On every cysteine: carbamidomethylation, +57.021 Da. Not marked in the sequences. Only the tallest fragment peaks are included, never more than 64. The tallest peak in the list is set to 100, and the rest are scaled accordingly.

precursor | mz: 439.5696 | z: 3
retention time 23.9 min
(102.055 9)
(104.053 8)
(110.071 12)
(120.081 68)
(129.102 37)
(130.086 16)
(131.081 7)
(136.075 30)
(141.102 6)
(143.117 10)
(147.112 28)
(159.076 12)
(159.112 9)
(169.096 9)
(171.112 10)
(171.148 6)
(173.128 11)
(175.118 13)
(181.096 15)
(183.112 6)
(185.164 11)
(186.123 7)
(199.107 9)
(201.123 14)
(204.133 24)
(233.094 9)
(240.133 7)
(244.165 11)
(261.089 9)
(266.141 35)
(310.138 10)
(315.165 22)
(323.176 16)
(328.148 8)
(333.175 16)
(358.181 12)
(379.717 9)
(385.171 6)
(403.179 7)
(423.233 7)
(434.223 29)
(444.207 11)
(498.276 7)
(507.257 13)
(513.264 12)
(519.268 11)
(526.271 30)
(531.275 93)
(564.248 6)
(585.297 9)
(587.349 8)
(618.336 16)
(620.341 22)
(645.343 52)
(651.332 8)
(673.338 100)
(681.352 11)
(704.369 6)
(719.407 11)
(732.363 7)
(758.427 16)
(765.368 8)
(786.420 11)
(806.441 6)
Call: SNRPAFLPTEGK (99%)
PTMs: none
Chemical formula: C58H93N17O18
Intensity explained: 65%
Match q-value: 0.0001
From protein: Alpha-actinin-1-like (LOC116297027, A0A6P8HXB0)
Location: 343-354
Precursor neutral mass: 1315.687 Da
Peptide ends: one end was not made by the enzyme
Identified fragments:
- E immonium, 102.055
- F immonium, 120.081
- y1-H2O, 129.102
- y1-NH3, 130.086
- internal-PA-CO, 141.102
- y1, 147.112
- internal-PA, 169.096
- internal-PT-CO, 171.112
- internal-PT-H2O, 181.096
- y2-H2O, 186.123
- internal-PT, 199.107
- y2, 204.133
- y5++, 266.141
- internal-PTE-H2O, 310.138
- y3-H2O, 315.165
- internal-PTE, 328.148
- y3, 333.175
- b3, 358.181
- internal-PTEG, 385.171
- y4, 434.223
- a5, 498.276
- y5-H2O, 513.264
- b5, 526.271
- y5, 531.275
- a6, 645.343
- b6, 673.338
- a7, 758.427
- b7, 786.420

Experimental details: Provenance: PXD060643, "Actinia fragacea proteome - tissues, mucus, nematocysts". The origin of the sample is Actinia fragacea. Proteolytic enzyme: trypsin. Mass spectrometer Q Exactive HF, fragmentation HCD.